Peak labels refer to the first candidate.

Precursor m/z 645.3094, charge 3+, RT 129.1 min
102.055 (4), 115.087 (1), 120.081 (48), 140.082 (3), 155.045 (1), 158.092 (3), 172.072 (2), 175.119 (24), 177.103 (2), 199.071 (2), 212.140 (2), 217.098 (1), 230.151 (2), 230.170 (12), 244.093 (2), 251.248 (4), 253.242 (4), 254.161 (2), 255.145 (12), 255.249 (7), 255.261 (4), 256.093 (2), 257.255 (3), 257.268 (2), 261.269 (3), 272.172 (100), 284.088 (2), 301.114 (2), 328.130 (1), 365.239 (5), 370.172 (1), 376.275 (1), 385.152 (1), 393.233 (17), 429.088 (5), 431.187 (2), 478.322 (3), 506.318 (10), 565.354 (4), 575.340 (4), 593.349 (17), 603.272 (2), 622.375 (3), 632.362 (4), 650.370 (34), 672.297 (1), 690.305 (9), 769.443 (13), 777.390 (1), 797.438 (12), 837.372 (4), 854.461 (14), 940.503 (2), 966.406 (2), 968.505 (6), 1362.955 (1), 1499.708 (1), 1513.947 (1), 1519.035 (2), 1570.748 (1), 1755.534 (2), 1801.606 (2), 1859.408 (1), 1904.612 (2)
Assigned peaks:
- 175.119: y1 +R
- 272.172: y2 +P
- 603.272: y5 +SED
- 690.305: y6 +S
- 837.372: y7 +F
- 393.233: b1 +(tmt)-Y
- 506.318: b2 +L
- 593.349: b3 +S
- 650.370: b4 +G
- 797.438: b5 +F
- 854.461: b6 +G
- 968.505: b7 +N
- 158.092: y1-NH3
- 254.161: y2-H2O
- 255.145: y2-NH3
- 370.172: y3-NH3
- 672.297: y6-H2O
- 575.340: b3-H2O
- 632.362: b4-H2O
- 365.239: a1
- 478.322: a2
- 565.354: a3
- 622.375: a4
- 769.443: a5
- 940.503: a7
- 172.072: internal-GN
- 244.093: internal-NE
- 301.114: internal-GNE
- 102.055: imm. E
- 120.081: imm. F
- 230.170: cleaved tag
Call: (tmt)-YLSGFGNEFSSEDPR (near certain, 99%)
Chemical formula: C83[13C]4H125N20[15N]O29
Theoretical neutral mass: 1932.9057 Da
Precursor mass error: +0.4 ppm
Matched intensity: 84%
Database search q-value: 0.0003
Protein match: Homogentisate 1,2-dioxygenase (A0A3Q2CKA6)
Protein positions: 6-20
Neutral mass: 1932.906 Da
Order not shown by the fragments: S11-D13

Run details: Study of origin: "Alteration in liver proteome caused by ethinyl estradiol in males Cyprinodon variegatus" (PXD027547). In terms of species, the sample is from Cyprinodon variegatus. Conditions of this sample: run type: fraction series; material: liver; sex: male; TMT mix: 5 ethinyl estradiol 100 ng/L pools and 5 solvent control (DMSO) pools; time: 7 days exposure. The sample was digested using trypsin. Spectrometer: LTQ Orbitrap Elite.